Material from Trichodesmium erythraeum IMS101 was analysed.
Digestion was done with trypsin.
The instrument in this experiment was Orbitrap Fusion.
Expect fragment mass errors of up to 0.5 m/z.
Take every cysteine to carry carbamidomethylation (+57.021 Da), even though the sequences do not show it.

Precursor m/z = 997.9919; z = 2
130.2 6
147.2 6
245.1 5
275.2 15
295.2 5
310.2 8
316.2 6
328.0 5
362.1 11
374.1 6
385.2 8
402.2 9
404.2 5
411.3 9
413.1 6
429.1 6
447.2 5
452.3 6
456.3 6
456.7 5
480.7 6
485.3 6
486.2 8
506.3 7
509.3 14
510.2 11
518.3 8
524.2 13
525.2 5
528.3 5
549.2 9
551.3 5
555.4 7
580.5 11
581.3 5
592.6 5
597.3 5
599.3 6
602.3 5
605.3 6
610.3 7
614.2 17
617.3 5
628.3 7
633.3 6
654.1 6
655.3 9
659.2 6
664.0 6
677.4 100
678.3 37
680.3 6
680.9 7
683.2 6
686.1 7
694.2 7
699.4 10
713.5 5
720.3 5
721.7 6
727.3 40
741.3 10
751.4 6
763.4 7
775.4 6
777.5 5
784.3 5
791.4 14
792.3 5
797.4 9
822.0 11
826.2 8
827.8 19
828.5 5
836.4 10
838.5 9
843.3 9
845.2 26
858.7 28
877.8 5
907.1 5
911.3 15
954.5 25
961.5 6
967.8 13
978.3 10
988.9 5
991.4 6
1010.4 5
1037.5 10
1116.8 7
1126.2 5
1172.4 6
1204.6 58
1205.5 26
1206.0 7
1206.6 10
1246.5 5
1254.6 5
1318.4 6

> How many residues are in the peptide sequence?
Its length is 19 residues.

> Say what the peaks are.
147.2 (y1) | 275.2 (y3) | 362.1 (y4) | 509.3 (y5) | 580.5 (y6) | 677.4 (y7) | 1204.6 (y12) | 797.4 (y15(2+)) | 402.2 (b4) | 549.2 (b5) | 791.4 (b7) | 130.2 (y1-NH3) | 961.5 (y10-NH3) | 385.2 (b4-NH3) | 374.1 (a4) | 763.4 (a7) | 581.3 (y6 isotope) | 792.3 (b7 isotope) | 1205.5 (y12 isotope)

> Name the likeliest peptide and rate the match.
- TGDKM[Oxidation]EIPETTVPAFSAGK, probability 0.99

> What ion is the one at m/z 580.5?
Ion y6 is the peak at m/z 580.5: the last 6 residues (AFSAGK), charge 1+.

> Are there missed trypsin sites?
The count is 1, after K4.

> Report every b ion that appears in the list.
b4, b5 and b7.

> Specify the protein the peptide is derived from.
Bacterial nucleoid protein Hbs (Tery_1610, Q115D5), residues 65 to 83.